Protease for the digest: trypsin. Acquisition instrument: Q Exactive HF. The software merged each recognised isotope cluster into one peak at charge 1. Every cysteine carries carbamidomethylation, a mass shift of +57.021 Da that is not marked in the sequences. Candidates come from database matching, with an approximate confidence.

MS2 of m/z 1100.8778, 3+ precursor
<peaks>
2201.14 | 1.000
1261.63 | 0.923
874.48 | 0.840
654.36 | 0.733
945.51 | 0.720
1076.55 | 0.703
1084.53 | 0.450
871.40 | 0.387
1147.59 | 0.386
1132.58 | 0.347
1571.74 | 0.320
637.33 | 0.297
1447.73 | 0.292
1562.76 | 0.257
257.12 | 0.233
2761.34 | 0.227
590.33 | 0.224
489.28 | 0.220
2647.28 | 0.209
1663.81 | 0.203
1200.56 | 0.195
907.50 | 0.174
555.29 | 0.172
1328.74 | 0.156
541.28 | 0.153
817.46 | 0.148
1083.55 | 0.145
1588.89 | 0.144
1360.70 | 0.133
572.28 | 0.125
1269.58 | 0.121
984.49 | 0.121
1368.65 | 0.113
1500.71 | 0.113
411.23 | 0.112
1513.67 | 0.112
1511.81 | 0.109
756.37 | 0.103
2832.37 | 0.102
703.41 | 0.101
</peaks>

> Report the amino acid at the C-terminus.
That is arginine (R).

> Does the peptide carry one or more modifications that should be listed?
Nope.

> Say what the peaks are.
489.28 [y4]; 590.33 [y5]; 703.41 [y6]; 817.46 [y7]; 874.48 [y8]; 945.51 [y9]; 1076.55 [y10]; 1147.59 [y11]; 1261.63 [y12]; 1360.70 [y13]; 1447.73 [y14]; 1562.76 [y15]; 1663.81 [y16]; 2647.28 [y26]; 555.29 [b6]; 654.36 [b7]; 907.50 [b10]; 637.33 [b7-NH3]; 257.12 [int GQA]

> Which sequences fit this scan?
LGGQAQVPGVSGTWADLTDSVNAMAGNLTSQVR - near certain, 99%

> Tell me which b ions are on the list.
b6, b7 and b10.

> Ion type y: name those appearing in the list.
y4, y5, y6, y7, y8, y9, y10, y11, y12, y13, y14, y15, y16 and y26.

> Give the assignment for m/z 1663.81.
The ion at m/z 1663.81 is y16, corresponding to the last 16 residues (TDSVNAMAGNLTSQVR), charge 1+.

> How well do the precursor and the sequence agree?
The theoretical value, m/z 1100.8808, yields a relative error of -2.7 ppm.